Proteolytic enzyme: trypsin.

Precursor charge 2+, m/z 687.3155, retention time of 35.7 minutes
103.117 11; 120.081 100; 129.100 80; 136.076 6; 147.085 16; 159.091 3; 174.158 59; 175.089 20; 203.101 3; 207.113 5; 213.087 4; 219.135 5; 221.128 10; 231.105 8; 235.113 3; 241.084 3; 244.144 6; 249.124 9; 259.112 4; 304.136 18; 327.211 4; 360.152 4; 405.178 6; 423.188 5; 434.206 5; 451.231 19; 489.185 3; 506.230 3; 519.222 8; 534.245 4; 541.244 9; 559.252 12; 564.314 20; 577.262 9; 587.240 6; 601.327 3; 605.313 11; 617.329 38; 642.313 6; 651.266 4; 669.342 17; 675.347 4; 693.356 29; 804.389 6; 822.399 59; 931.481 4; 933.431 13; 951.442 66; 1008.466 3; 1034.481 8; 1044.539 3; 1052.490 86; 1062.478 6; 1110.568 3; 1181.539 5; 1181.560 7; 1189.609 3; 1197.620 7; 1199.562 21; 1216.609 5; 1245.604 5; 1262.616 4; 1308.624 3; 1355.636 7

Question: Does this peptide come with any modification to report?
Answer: No.

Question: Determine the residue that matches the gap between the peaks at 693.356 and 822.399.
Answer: Taking the difference yields 129.043, in agreement with glutamate (E), residue mass 129.043.

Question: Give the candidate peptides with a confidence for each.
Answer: SSFTEEEIFER
Conf.: confident

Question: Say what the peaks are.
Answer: immonium F at 120.08, internal FT-CO at 221.13, internal FT at 249.12, b4-H2O+ at 405.18, b4+ at 423.19, y3-NH3+ at 434.21, y3+ at 451.23, internal TEEE at 489.19, y4+ at 564.31, y5-H2O+ at 675.35, y5+ at 693.36, y6-H2O+ at 804.39, y6+ at 822.40, y7-H2O+ at 933.43, y7+ at 951.44, y8-H2O+ at 1034.48, y8+ at 1052.49, y9-H2O+ at 1181.54, y9+ at 1199.56

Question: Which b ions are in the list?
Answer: b4.

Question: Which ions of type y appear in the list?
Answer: y3, y4, y5, y6, y7, y8 and y9.